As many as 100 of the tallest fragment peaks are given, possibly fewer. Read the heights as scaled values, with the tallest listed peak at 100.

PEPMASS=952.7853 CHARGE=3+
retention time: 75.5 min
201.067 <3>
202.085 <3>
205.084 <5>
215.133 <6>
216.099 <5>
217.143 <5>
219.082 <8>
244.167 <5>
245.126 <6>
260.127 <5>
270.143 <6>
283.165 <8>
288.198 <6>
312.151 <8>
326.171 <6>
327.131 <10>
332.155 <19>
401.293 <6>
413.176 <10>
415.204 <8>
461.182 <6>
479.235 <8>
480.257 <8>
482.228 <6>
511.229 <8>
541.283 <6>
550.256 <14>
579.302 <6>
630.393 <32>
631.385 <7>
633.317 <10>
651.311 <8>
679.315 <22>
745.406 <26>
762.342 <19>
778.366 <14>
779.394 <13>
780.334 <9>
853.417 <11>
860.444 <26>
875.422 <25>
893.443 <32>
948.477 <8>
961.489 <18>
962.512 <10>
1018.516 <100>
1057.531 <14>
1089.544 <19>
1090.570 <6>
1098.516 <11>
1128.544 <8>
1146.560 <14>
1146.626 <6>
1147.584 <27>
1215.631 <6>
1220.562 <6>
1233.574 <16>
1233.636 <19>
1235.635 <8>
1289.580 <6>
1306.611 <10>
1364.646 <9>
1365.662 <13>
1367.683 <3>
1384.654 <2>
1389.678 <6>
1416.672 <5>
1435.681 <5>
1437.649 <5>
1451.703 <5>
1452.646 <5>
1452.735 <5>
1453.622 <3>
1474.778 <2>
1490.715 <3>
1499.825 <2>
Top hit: SVPAYFAETLYYSMSGAGTDDQTLIR
Confidence: probable
Mods: none
Chemical formula: C127H190N30O43S
Precursor error: +0.6 ppm
Matched intensity: 33%
Protein match: Annexin (LOC118936621, A0A8K9UFR8)
Residues: 248-273
Protein's organism: Oncorhynchus mykiss
Residues whose order the peaks leave open: S1-Y12, M14-S15, Q22-T23, I25-R26
Assigned peaks: y9 = 1018.52; y5 = 630.39; y6 = 745.41; y7 = 860.44; y10 = 1089.54; y8 = 961.49; y11 = 1146.56; y13 = 1364.65; y11-H2O = 1128.54; y2 = 288.20; y3 = 401.29; y14 = 1451.70; int. SGA = 216.10

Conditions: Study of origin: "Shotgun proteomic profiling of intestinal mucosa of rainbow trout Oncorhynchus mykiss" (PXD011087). Material from Oncorhynchus mykiss was analysed. Sample conditions: material: posterior intestinal mucosa; treatment: mock exposure (sterile tryptic soya broth); time: 3 days post exposure; extract: FASP tryptic digest. The peptides come from proteins digested with trypsin. Which instrument? TripleTOF 5600.